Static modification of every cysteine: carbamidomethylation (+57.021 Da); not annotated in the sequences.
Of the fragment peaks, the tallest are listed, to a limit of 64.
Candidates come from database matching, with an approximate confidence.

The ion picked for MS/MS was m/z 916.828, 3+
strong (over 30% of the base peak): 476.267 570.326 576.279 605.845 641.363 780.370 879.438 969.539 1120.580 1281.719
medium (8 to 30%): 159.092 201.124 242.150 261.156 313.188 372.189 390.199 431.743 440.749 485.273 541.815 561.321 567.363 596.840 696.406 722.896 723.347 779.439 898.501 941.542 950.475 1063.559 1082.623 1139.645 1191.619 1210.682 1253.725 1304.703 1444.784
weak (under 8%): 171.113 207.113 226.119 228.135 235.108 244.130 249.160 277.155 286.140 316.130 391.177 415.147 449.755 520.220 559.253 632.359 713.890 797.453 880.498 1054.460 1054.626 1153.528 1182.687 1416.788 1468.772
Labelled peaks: y2 261.156 | y3 390.199 | y4 576.279 | y5 723.347 | y6 780.370 | y7 879.438 | y8 950.475 | y9 1063.559 | y10 1120.580 | y11 1191.619 | y12 1304.703 | b5 567.363 | b6 696.406 | b7 797.453 | b8 898.501 | b8²⁺ 449.755 | b9 969.539 | b9²⁺ 485.273 | b10 1082.623 | b10²⁺ 541.815 | b11 1139.645 | b11²⁺ 570.326 | b12 1210.682 | b12²⁺ 605.845 | b13 1281.719 | b13²⁺ 641.363 | b14 1444.784 | b14²⁺ 722.896 | b15²⁺ 779.439 | y2-NH3 244.130 | y3-H2O 372.189 | y4-NH3 559.253 | b8-H2O 880.498 | b8-H2O²⁺ 440.749 | b9-H2O²⁺ 476.267 | b11-H2O²⁺ 561.321 | b12-H2O²⁺ 596.840 | b13-H2O²⁺ 632.359 | b14-H2O²⁺ 713.890 | a9 941.542 | a10 1054.626 | a12 1182.687 | a13 1253.725 | a14 1416.788 | internal LG 171.113 | internal TV 201.124 | internal AY-CO 207.113 | internal AVG 228.135 | internal AY 235.108 | internal ALG 242.150 | internal YL-CO 249.160 | internal YL 277.155 | internal ALGA 313.188 | internal WE 316.130 | internal GFW 391.177 | internal GFWE 520.220 | imm W 159.092
Assignment: RPTVLETTALGAAYLAGLAVGFWENK - 99%
Modified residues: none | Residues the ladder does not order: R1-L5, N25-K26

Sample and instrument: Organism(s): Fusobacterium nucleatum subsp. nucleatum ATCC 23726. Conditions of this sample: strain: ATCC 23726; material: cells; genome: NZ_CP028109.1. For digestion, trypsin was used. MS instrument: Orbitrap Fusion | fragmentation: HCD.